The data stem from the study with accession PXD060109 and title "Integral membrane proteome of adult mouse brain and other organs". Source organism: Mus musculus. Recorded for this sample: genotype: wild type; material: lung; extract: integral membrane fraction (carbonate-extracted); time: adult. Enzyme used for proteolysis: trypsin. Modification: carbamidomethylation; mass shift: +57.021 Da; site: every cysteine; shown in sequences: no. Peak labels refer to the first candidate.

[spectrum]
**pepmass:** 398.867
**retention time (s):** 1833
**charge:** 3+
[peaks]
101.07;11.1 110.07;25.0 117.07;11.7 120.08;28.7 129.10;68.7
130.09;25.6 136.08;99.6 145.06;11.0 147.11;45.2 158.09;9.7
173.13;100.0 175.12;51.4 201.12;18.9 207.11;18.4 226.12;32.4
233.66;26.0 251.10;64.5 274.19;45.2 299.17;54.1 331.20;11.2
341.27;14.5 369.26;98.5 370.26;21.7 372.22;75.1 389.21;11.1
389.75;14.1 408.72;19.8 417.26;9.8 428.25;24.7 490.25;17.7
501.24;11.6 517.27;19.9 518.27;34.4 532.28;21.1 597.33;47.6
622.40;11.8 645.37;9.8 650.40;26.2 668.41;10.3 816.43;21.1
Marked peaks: 175.12 (y1 +R), 417.26 (y3 +NK), 532.28 (y4 +D), 645.37 (y5 +I), 816.43 (y7 +GN), 408.72 (y7(2+)), 490.25 (y8(2+) +Y), 145.06 (b2 +GS), 158.09 (y1-NH3), 117.07 (a2), 136.08 (imm(Y))
What it could be: {"GSAYGNIDNKR": "confident"}
Modified residues: none | Chemical formula: C49H79N17O18 | Monoisotopic mass: 1193.5789 Da | Share of listed intensity explained: 22% | Cleavages seen: 7 of 10 | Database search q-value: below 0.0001 | Protein: 1-acyl-sn-glycerol-3-phosphate acyltransferase delta (Agpat4, Q8K4X7) | Location: 364-374 | Observed mass: 1193.579 Da
Apparently also in the isolation window: RLVPPSK, charge 2, m/z 398.76; its peaks: 147.11 (y1), 331.20 (y3), 369.26 (b3), 428.25 (y4), 650.40 (b6)